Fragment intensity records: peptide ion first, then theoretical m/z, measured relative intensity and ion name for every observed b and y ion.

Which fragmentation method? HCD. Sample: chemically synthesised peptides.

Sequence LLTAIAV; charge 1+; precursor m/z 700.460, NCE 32
* 399.26 100 <b_4>
* 328.22 44 <b_3>
* 227.18 43 <b_2>
* 512.34 18 <b_5>
* 189.12 12 <y_2>
* 583.38 9 <b_6>
* 302.21 8 <y_3>
* 373.24 1 <y_4>
* 474.29 1 <y_5>

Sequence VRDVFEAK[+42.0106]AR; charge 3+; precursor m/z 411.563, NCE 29
* 487.30 100 <y_4>
* 470.27 94 <b_4>
* 617.34 63 <b_5>
* 616.34 55 <y_5>
* 416.26 48 <y_3>
* 371.20 46 <b_3>
* 246.16 34 <y_2>
* 746.38 21 <b_6>
* 175.12 18 <y_1>
* 208.63 6 <y_3++>
* 763.41 4 <y_6>
* 256.18 3 <b_2>
* 186.11 2 <b_3++>
* 567.31 2 <y_9++>
* 817.42 2 <b_7>

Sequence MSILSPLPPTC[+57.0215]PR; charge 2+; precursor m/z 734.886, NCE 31
* 937.49 100 <y_8>
* 727.36 60 <y_6>
* 1024.52 45 <y_9>
* 364.18 24 <y_6++>
* 332.16 21 <b_3>
* 1137.61 13 <y_10>
* 219.08 11 <b_2>
* 175.12 7 <y_1>
* 840.44 6 <y_7>
* 272.17 4 <y_2>
* 445.25 4 <b_4>
* 469.25 4 <y_8++>
* 532.28 4 <b_5>
* 630.30 4 <y_5>
* 512.77 3 <y_9++>
* 629.33 2 <b_6>
* 742.42 2 <b_7>
* 432.20 1 <y_3>

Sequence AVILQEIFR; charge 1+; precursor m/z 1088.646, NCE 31
* 654.38 100 <b_6>
* 175.12 92 <y_1>
* 284.20 72 <b_3>
* 435.27 60 <y_3>
* 397.28 38 <b_4>
* 525.34 26 <b_5>
* 322.19 21 <y_2>
* 564.31 20 <y_4>
* 171.11 16 <b_2>

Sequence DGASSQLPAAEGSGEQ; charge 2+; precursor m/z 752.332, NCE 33
* 147.08 100 <y_1>
* 845.36 72 <y_9>
* 659.30 35 <b_7>
* 331.12 28 <b_4>
* 244.09 24 <b_3>
* 477.19 19 <y_5>
* 546.22 17 <b_6>
* 606.24 17 <y_6>
* 173.06 14 <b_2>
* 677.27 11 <y_7>
* 333.14 8 <y_3>
* 420.17 7 <y_4>
* 276.12 6 <y_2>
* 418.16 6 <b_5>
* 898.43 6 <b_10>
* 958.45 6 <y_10>
* 748.31 2 <y_8>
* 756.35 2 <b_8>
* 1027.47 2 <b_11>

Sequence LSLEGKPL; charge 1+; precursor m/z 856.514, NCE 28
* 628.37 100 <b_6>
* 443.25 69 <b_4>
* 500.27 24 <b_5>
* 229.15 23 <y_2>
* 414.27 21 <y_4>
* 201.12 19 <b_2>
* 725.42 19 <b_7>
* 314.21 15 <b_3>
* 357.25 12 <y_3>
* 543.31 7 <y_5>
* 656.40 6 <y_6>
* 743.43 5 <y_7>

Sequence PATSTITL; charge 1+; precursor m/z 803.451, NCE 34
* 270.14 100 <b_3>
* 458.22 75 <b_5>
* 169.10 41 <b_2>
* 571.31 36 <b_6>
* 357.18 32 <b_4>
* 672.36 20 <b_7>
* 233.15 14 <y_2>
* 346.23 3 <y_3>
* 534.31 2 <y_5>
* 635.36 2 <y_6>

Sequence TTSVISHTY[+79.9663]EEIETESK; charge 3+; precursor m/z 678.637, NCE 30
* 916.40 100 <y_15++>
* 823.35 37 <y_13++>
* 766.81 32 <y_12++>
* 203.10 29 <b_2>
* 872.89 22 <y_14++>
* 234.14 18 <y_2>
* 723.30 14 <y_11++>
* 966.93 14 <y_16++>
* 464.24 13 <y_4>
* 593.28 12 <y_5>
* 1308.52 8 <y_10>
* 706.36 6 <y_6>
* 147.11 5 <y_1>
* 363.19 4 <y_3>
* 835.40 4 <y_7>
* 964.45 3 <y_8>
* 1207.48 3 <y_9>
* 1532.62 3 <y_12>
* 654.77 2 <y_10++>

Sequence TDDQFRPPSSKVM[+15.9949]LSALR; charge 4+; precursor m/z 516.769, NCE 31
* 616.66 100 <y_16+++>
* 655.01 67 <y_17+++>
* 535.64 34 <y_14+++>
* 578.32 34 <y_15+++>
* 217.08 28 <b_2>
* 651.37 20 <y_12++>
* 706.39 20 <y_6>
* 559.36 19 <y_5>
* 446.27 17 <y_4>
* 486.61 13 <y_13+++>
* 175.12 10 <y_1>
* 805.46 10 <y_7>
* 602.84 9 <y_11++>
* 332.11 6 <b_3>
* 403.23 5 <y_7++>
* 359.24 4 <y_3>
* 434.58 4 <y_12+++>
* 467.28 4 <y_8++>
* 802.95 4 <y_14++>
* 288.20 3 <y_2>
* 554.31 3 <y_10++>
* 729.42 3 <y_13++>
* 353.70 2 <y_6++>
* 382.17 2 <b_6++>
* 402.23 2 <y_11+++>
* 460.17 2 <b_4>
* 510.80 2 <y_9++>
* 763.34 2 <b_6>
* 866.98 1 <y_15++>

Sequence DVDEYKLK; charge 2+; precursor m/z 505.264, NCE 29
* 795.42 100 <y_6>
* 215.10 26 <b_2>
* 680.40 19 <y_5>
* 551.36 16 <y_4>
* 147.11 14 <y_1>
* 398.22 13 <y_6++>
* 330.13 7 <b_3>
* 447.75 7 <y_7++>
* 260.20 5 <y_2>
* 388.29 5 <y_3>
* 459.17 3 <b_4>
* 863.41 3 <b_7>
* 622.24 1 <b_5>

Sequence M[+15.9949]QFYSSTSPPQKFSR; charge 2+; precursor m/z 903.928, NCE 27
* 859.48 100 <y_7>
* 1221.62 59 <y_11>
* 423.17 56 <b_3>
* 276.10 46 <b_2>
* 1384.69 38 <y_12>
* 946.51 33 <y_8>
* 1134.59 32 <y_10>
* 1531.75 26 <y_13>
* 766.38 24 <y_13++>
* 1047.56 20 <y_9>
* 409.22 15 <y_3>
* 586.23 15 <b_4>
* 762.43 12 <y_6>
* 262.15 11 <y_2>
* 537.31 8 <y_4>
* 692.85 8 <y_12++>
* 673.27 6 <b_5>
* 175.12 5 <y_1>
* 830.41 5 <y_14++>
* 948.38 4 <b_8>
* 1545.70 3 <b_13>
* 760.30 2 <b_6>
* 1632.74 2 <b_14>